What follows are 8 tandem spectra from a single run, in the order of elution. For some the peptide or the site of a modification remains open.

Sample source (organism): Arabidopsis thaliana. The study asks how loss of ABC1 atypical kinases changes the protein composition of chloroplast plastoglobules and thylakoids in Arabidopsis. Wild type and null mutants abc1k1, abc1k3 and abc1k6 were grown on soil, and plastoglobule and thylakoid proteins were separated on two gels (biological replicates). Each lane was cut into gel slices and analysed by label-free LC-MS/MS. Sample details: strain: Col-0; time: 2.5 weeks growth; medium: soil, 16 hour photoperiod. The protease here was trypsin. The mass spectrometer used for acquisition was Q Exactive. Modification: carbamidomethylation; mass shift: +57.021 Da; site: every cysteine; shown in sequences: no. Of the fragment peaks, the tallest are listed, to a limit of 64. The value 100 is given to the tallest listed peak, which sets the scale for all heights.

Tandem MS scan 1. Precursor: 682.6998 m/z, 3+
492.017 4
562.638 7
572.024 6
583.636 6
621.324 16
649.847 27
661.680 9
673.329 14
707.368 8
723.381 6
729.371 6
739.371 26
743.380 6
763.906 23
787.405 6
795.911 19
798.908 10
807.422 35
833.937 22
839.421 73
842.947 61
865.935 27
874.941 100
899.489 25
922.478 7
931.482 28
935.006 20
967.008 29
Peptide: IAIASLDGTEVGGREM[+15.9949]RVR (90%)
Annotation: 874.941 (y16^2), 839.421 (y15^2), 842.947 (y16-64^2), 807.422 (y15-64^2), 967.008 (y18^2), 931.482 (y17^2), 865.935 (y16-18^2), 739.371 (y13^2), 899.489 (y17-64^2), 763.906 (y14-64^2), 935.006 (y18-64^2), 795.911 (y14^2), 621.324 (y17^3), 673.329 (y12-17^2), 707.368 (y13-64^2), 922.478 (y17-18^2), 787.405 (y14-17^2)

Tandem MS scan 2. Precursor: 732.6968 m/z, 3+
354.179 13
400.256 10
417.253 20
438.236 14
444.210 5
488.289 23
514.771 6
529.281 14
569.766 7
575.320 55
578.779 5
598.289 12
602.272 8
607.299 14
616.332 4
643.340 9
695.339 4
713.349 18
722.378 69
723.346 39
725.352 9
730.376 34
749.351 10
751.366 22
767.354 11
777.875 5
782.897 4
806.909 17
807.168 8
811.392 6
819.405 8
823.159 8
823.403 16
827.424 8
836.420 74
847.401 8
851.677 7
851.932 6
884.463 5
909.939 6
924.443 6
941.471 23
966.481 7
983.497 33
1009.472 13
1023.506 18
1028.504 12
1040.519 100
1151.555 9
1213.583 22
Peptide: TGKLENSPGGSQGFNFSAGAAAK (99%)
Annotation: 1040.519 (y11), 836.420 (y9), 722.378 (y8), 575.320 (y7), 730.376 (b7), 983.497 (y10), 941.471 (b10), 488.289 (y6), 1213.583 (b13), 417.253 (y5), 1023.506 (y11-17), 713.349 (b7-17), 607.299 (b13^2), 1028.504 (b11), 598.289 (b13-18^2), 400.256 (b4), 1151.555 (y12-17), 643.340 (b6), 725.352 (y16-17^2), 827.424 (b8), 819.405 (y9-17), 966.481 (y10-17), 811.392 (b16^2), 924.443 (b10-17), 909.939 (b19-18^2), 884.463 (b9), 444.210 (LENS internal), 578.779 (b12^2)

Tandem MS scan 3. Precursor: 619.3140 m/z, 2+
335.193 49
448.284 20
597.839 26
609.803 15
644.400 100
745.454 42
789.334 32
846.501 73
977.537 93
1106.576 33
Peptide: MEMTTPVITSK (99%)
Annotation: 644.400 (y6), 977.537 (y9), 846.501 (y8), 335.193 (y3), 745.454 (y7), 1106.576 (y10), 448.284 (y4)

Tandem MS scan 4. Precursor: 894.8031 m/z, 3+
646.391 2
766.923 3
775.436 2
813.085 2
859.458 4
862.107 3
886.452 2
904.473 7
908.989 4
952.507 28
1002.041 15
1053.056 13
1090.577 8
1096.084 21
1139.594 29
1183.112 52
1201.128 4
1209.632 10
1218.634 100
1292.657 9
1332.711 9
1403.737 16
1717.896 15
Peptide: VFASSSTVSVADKAIESVEETERLK (99%)
Annotation: 1218.634 (y23^2), 1183.112 (y22^2), 1139.594 (y21^2), 952.507 (y17^2), 1096.084 (y20^2), 1403.737 (y12), 1717.896 (y15), 1002.041 (y18^2), 1209.632 (y23-18^2), 1332.711 (y11), 1090.577 (y9), 904.473 (y7), 908.989 (y16^2), 859.458 (y15^2), 775.436 (y6), 646.391 (y5)

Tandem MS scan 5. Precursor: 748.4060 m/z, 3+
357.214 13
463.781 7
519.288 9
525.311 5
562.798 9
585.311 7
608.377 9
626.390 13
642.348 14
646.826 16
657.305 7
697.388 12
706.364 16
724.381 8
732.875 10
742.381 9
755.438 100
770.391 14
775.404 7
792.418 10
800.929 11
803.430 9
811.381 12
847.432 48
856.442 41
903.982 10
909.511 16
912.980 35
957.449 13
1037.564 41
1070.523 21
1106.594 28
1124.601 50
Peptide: LGDVKLEPGQSWTATQLLSIS (90%)
Annotation: 755.438 (b7), 1124.601 (b11), 847.432 (b16-18^2), 856.442 (b16^2), 1037.564 (b10), 912.980 (b17^2), 1106.594 (b11-18), 909.511 (b9), 646.826 (b12-18^2), 706.364 (b13^2), 626.390 (b6), 732.875 (b14-18^2), 792.418 (b15^2), 903.982 (b17-18^2), 519.288 (b10^2), 562.798 (b11^2), 608.377 (b6-18), 657.305 (PGQSWT internal)

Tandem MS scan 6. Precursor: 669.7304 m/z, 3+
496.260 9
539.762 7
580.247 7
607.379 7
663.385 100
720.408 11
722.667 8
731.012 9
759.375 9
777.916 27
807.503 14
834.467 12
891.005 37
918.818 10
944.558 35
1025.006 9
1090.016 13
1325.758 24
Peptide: LLLLDNPGNIHSISFLLK (90%)
Annotation: 663.385 (y12^2), 891.005 (y16^2), 944.558 (y8), 777.916 (y14^2), 1325.758 (y12), 807.503 (y7), 834.467 (y15^2), 720.408 (y13^2), 607.379 (y5)

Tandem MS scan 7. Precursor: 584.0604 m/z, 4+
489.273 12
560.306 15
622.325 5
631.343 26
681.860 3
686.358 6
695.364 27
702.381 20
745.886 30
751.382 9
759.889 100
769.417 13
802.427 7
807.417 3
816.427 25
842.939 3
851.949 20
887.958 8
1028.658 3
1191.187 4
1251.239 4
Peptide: EYRDEVSRLIQELAAAAAAEK (90%)
Annotation: 759.889 (b12^2), 695.364 (b11^2), 631.343 (y7), 816.427 (b13^2), 702.381 (y8), 851.949 (b14^2), 560.306 (y6), 489.273 (y5), 751.382 (b12-17^2), 686.358 (b11-18^2), 622.325 (b10-18^2), 842.939 (b14-18^2), 807.417 (b13-18^2)

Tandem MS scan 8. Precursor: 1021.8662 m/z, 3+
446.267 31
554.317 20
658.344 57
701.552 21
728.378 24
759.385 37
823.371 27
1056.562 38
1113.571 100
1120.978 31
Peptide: VLGESLDLIKYIDTNFEGPSLTPDGLEK (60%)
Annotation: 1113.571 (y11), 658.344 (y6), 1056.562 (y10), 759.385 (y7), 446.267 (y4)